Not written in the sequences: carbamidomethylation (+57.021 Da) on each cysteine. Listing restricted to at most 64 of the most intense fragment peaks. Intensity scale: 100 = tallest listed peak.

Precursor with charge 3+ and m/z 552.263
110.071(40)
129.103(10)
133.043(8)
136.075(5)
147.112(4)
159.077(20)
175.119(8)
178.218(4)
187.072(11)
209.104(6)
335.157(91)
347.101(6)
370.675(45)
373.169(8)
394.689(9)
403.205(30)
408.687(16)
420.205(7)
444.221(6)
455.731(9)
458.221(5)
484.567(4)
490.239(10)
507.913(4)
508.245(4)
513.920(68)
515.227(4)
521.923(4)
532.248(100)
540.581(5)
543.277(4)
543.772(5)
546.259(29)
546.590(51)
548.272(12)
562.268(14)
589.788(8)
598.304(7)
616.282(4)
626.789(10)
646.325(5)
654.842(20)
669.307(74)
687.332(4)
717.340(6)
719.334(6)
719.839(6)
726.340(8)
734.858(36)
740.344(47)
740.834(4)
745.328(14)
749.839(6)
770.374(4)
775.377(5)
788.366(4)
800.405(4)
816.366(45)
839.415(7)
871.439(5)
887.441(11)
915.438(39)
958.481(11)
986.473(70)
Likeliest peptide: DACLREAVAHENNR
Chance of being right: 99%
Next best: none
Modifications: only the fixed ones
Chemical formula: C65H107N25O24S
Monoisotopic mass: 1653.7642 Da
Matched intensity: 89%
Bonds covered: 12 of 13
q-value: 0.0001
Neutral mass: 1653.767 Da
Residues the ladder does not order: none
Annotation: 110.07 [immonium H]; 133.04 [immonium C(cam)]; 159.08 [a2]; 175.12 [y1]; 187.07 [b2]; 209.10 [int AH]; 335.16 [y5^2]; 347.10 [b3]; 370.68 [y6^2]; 373.17 [b6^2]; 403.21 [y3]; 408.69 [b7^2]; 420.21 [y7^2]; 455.73 [y8^2]; 458.22 [b8^2]; 490.24 [y12^3]; 513.92 [y13^3]; 532.25 [y4]; 546.26 [precursor-18^3]; 546.59 [precursor-17^3]; 562.27 [b10^2]; 589.79 [y10-17^2]; 598.30 [y10^2]; 616.28 [b5]; 626.79 [b11^2]; 646.33 [y11-17^2]; 654.84 [y11^2]; 669.31 [y5]; 717.34 [a6]; 726.34 [y12-17^2]; 734.86 [y12^2]; 740.34 [y6]; 740.83 [b13^2]; 745.33 [b6]; 770.37 [y13^2]; 788.37 [a7]; 816.37 [b7]; 839.42 [y7]; 887.44 [a8]; 915.44 [b8]; 958.48 [a9]; 986.47 [b9]

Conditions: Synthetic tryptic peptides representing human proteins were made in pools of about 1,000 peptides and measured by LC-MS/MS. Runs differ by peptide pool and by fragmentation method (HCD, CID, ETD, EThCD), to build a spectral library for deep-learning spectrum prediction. Conditions of this sample: run type: standard; material: synthetic tryptic peptide pool. Instrument and fragmentation method: Orbitrap Fusion ETD, HCD. No biological sample was used; the peptides were synthesised.